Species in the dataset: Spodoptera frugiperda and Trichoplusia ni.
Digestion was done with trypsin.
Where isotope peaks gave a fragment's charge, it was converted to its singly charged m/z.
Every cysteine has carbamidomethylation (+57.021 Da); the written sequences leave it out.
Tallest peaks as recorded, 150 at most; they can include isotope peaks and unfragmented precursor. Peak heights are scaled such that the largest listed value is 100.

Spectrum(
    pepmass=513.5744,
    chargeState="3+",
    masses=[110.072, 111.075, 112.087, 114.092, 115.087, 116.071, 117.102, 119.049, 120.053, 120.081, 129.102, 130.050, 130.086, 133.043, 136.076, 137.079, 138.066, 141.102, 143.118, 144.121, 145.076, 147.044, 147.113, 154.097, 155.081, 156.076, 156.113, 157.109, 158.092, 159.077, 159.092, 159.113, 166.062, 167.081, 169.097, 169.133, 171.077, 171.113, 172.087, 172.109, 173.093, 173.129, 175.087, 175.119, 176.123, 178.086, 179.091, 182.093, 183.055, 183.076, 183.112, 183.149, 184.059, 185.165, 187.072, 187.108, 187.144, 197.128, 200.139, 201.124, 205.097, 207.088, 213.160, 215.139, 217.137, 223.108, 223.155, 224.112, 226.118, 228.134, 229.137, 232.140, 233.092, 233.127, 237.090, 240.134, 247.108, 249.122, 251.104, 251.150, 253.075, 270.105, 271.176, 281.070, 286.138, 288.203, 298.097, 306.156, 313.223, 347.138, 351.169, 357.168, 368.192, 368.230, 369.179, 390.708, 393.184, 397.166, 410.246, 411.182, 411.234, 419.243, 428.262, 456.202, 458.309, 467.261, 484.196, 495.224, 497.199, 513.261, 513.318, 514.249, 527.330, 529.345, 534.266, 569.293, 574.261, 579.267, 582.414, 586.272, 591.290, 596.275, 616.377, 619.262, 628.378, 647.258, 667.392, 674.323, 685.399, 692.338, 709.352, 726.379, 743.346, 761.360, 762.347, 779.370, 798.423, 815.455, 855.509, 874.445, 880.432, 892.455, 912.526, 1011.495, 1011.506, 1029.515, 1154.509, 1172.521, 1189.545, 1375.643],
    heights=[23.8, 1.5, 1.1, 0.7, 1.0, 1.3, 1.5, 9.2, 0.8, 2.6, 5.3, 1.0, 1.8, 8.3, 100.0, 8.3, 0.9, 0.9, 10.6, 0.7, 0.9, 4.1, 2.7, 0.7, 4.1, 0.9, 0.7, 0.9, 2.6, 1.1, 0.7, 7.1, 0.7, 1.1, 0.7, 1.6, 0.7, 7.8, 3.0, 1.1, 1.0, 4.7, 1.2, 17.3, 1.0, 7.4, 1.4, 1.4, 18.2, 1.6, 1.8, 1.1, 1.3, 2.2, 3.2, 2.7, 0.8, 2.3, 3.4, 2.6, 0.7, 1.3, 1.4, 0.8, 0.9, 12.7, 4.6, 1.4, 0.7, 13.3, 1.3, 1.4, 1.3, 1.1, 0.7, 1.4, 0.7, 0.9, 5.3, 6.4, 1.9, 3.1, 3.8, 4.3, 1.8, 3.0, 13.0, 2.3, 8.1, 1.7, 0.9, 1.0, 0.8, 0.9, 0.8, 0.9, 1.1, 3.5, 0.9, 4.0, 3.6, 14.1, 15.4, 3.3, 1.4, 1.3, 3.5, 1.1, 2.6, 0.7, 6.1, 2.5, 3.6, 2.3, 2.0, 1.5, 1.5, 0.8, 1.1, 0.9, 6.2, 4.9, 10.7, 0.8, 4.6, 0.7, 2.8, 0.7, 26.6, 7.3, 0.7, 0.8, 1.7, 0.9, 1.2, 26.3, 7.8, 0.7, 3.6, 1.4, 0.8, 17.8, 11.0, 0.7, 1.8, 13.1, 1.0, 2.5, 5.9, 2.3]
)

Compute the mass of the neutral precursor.
A neutral mass of 1537.701 Da follows from (m/z − 1.00728) × 3.

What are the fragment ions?
Imm-Y at 136.08, y7 at 779.37, Imm-H at 110.07, y8 at 892.46, y1 at 175.12, y3 at 419.24, y9 at 1029.52, internal-CH at 298.10, a2 at 223.11, Imm-C(cam) at 133.04, Imm-Y isotope at 137.08, y6 at 692.34, internal-SV-CO at 159.11, internal-HL at 251.15, y5 at 591.29, y10 at 1189.55, b2 at 251.10, internal-LS-CO at 173.13, internal-HL-CO at 223.16, internal-CHL at 411.18, y2-NH3 at 271.18, internal-VCH at 397.17, internal-SVCH at 484.20, y2 at 288.20, internal-SV at 187.11, y1-NH3 at 158.09, internal-LS at 201.12, y10-NH3 at 1172.52, y12 at 1375.64, y4 at 534.27, internal-LS-H2O at 183.11, y9-H2O at 1011.51, internal-SVC at 347.14, y5-NH3 at 574.26, Imm-H isotope at 111.08, a2 isotope at 224.11, y8-H2O at 874.45, b2-H2O at 233.09, y7-NH3 at 762.35, internal-TG at 159.08, Imm-R-NH3 at 112.09, y1 isotope at 176.12, y7-H2O at 761.36, y10-H2O^2+ at 586.27, y1-H2O at 157.11, a5 at 619.26, internal-SV-H2O at 169.10, y6-H2O at 674.32, b5 at 647.26

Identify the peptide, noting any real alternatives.
YSVCHLSTGDMLR
Confidence: 0.99
Other candidates: none

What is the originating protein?
Adenylate kinase (LOC118272363, A0A2H1WLV9, Spodoptera frugiperda), residues 41 to 53.

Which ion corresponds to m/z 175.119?
m/z 175.119 is assigned as y1, that is, the last residue (R), charge 1+.